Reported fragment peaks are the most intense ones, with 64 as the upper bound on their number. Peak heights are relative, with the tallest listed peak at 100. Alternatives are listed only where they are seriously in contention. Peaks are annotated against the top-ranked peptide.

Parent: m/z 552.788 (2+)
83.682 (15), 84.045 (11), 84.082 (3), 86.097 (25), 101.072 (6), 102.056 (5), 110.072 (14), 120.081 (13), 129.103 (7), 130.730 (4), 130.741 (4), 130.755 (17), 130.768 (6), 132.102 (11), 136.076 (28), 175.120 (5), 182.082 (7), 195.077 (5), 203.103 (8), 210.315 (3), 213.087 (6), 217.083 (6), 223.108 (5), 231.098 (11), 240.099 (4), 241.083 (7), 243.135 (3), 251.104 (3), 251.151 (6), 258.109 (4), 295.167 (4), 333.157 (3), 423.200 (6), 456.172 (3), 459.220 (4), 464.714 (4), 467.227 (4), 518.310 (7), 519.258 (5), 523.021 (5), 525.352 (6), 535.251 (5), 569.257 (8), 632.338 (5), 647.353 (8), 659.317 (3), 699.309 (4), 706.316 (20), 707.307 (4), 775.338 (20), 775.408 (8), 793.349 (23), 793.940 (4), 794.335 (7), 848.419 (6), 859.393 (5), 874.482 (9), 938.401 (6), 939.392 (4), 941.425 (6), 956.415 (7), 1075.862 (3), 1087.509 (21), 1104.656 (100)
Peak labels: {"y4": 518.310, "y5 +E": 647.353, "y6 +Q": 775.408, "y7 +V": 874.482, "b2 +TE": 231.098, "b2-H2O": 213.087, "b5-H2O": 569.257, "a2": 203.103, "imm(E-H2O)": 84.045, "imm(Q)": 101.072, "imm(E)": 102.056, "imm(F)": 120.081}
Likeliest peptide: TEVQEPVRF
Estimated probability: 0.90
Modified residues: none
Elemental formula: C49H77N13O16
Monoisotopic mass: 1103.5611 Da
Cleavages seen: 4 of 8
Protein's organism: Homo sapiens
Stretches of unproven order: T1-E2, P6-F9

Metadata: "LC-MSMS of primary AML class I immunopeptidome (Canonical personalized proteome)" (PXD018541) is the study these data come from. The sample was obtained from Homo sapiens. The sample: material: xenograft tumor from NSG mouse; clinical group: acute myeloid leukemia; extract: MHC class I peptides. Take into account that no protease digestion was applied to these peptides. Source instrument: Q Exactive HF.